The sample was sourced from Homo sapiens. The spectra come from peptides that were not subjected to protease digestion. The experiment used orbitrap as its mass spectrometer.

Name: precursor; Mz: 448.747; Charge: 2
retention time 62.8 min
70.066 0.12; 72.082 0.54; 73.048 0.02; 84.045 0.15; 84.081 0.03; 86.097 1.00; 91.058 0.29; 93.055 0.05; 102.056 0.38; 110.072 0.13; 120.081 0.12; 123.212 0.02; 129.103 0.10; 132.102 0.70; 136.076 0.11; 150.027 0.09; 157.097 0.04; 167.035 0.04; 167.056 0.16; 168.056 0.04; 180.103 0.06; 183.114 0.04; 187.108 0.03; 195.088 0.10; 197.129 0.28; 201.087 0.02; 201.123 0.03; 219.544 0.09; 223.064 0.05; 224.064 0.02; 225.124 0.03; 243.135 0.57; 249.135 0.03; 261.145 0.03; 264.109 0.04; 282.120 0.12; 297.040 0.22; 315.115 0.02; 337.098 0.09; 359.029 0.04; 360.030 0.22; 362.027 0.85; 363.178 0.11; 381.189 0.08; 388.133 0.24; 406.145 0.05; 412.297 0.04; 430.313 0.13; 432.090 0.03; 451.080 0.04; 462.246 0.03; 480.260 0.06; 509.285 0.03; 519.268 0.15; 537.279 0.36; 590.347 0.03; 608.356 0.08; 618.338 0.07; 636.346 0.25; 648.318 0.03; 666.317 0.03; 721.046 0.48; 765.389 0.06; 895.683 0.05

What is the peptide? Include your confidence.
GHSVVGVEI - confident

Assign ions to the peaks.
132.102  y1
261.145  y2
195.088  b2
282.120  b3
381.189  b4
480.260  b5
537.279  b6
636.346  b7
765.389  b8
243.135  y2-18
264.109  b3-18
363.178  b4-18
462.246  b5-18
519.268  b6-18
618.338  b7-18
509.285  a6
608.356  a7
129.103  int(VG-28)
157.097  int(VG)
187.108  int(SV)
72.082  V immonium
84.045  E-18 immonium
86.097  L/I immonium
102.056  E immonium
110.072  H immonium

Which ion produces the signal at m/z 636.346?
The peak at m/z 636.346 is the ion b7, which here means the first 7 residues (GHSVVGV), charge 1+.

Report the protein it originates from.
Thiopurine S-methyltransferase (TPMT, P51580), residues 83 to 91.

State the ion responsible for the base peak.
m/z 86.097 = L/I immonium; the immonium ion of leucine or isoleucine.